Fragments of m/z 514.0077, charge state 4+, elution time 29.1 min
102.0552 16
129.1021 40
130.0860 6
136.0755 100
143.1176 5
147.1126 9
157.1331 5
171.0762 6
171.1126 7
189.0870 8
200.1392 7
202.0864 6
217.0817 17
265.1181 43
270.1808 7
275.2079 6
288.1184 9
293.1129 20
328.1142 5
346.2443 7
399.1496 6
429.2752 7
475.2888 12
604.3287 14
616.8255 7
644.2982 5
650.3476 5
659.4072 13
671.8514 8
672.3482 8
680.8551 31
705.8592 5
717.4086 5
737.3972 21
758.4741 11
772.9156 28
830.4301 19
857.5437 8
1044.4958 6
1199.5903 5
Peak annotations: 102.0552 (Imm-E); 129.1021 (y1-H2O); 130.0860 (y1-NH3); 136.0755 (Imm-Y); 147.1126 (y1); 189.0870 (int(TD-CO)); 200.1392 (int(AK)); 217.0817 (int(TD)); 265.1181 (a2); 275.2079 (y2); 288.1184 (int(TDA)); 293.1129 (b2); 346.2443 (y3); 475.2888 (y4); 604.3287 (y5); 616.8255 (y10^2+); 671.8514 (y11-H2O^2+); 672.3482 (y11-NH3^2+); 680.8551 (y11^2+); 717.4086 (y6); 737.3972 (y12^2+); 772.9156 (y13^2+); 830.4301 (y14^2+)
First choice: YETDAIQRTEELEEAKK
Probability correct: 0.99
Molecular formula: C87H141N23O34 | Mass error: +0.3 ppm | Share of listed intensity explained: 80% | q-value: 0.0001 | Neutral mass: 2052.002 Da | Stretches of unproven order: Y1-E2, R8-E11
Looks chimeric with: GIVVGIKVDK (2+, m/z 514.33): 171.1126 (b2); 270.1808 (b3); 659.4072 (y6); 758.4741 (y7); 857.5437 (y8)

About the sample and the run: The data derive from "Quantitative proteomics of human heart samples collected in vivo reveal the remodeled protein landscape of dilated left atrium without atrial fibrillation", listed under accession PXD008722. Material from Homo sapiens was analysed. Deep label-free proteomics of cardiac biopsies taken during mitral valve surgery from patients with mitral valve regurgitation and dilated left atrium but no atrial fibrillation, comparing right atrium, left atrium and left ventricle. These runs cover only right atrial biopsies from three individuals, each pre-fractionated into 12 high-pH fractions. Sample details: material: right atrium biopsy; clinical group: mitral valve regurgitation; fraction: 10. The digest was prepared with trypsin. Which instrument and fragmentation? Q Exactive and HCD.